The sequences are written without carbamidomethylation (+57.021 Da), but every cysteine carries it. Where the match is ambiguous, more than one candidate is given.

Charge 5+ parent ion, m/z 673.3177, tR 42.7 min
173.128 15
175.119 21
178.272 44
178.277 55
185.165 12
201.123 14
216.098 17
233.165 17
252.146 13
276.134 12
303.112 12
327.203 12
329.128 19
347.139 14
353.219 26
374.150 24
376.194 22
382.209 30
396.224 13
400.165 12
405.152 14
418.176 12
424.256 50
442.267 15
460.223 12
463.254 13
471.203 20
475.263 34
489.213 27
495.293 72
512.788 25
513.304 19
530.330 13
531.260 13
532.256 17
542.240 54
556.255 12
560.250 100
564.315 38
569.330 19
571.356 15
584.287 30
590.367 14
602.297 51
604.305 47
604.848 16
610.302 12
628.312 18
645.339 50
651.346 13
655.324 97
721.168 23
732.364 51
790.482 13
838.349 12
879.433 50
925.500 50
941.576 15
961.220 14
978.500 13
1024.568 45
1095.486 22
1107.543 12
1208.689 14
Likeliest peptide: VSDVKPAVEVIAYTCDQCGYEVFQEVNSR (fairly confident, 90%)
Elemental formula: C145H224N38O50S2
Monoisotopic mass: 3361.5595 Da
Intensity explained: 26%
Backbone bonds with an ion: 12 of 28
Species: Saccharomyces cerevisiae
Stretches of unproven order: V1-E9, Y13-Y20, N27-S28
Fragment ions: y1+ = 175.119 | y3+ = 376.194 | b9++ = 463.254 | y4+ = 475.263 | b10++ = 512.788 | b11++ = 569.330 | y5+ = 604.305 | b12++ = 604.848 | y6+ = 732.364 | y7+ = 879.433 | b9+ = 925.500 | y8+ = 978.500 | b10+ = 1024.568 | y9+ = 1107.543 | b12+ = 1208.689

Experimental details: Sample source (organism): Saccharomyces cerevisiae. Crosslinking mass spectrometry was used to check the 3D organisation of the phosphorylated MCM2-7 double hexamer bound to Sld3-Sld7, especially the flexible Sld3/7 regions, in support of cryo-EM models. A single BS3-crosslinked preparation was digested and fractionated by size exclusion chromatography, and each fraction was analysed by LC-MS/MS, with some fractions injected twice. Sample conditions: run type: fraction series; material: purified MCM2-7 double hexamer-Sld3/Sld7 protein complex; treatment: BS3 crosslinking; dose: 5 mM BS3; extract: tryptic peptides, size exclusion enriched crosslinked peptides; fraction: SEC fraction 6. The protease used was trypsin. The experiment used Orbitrap Fusion Lumos as its mass spectrometer.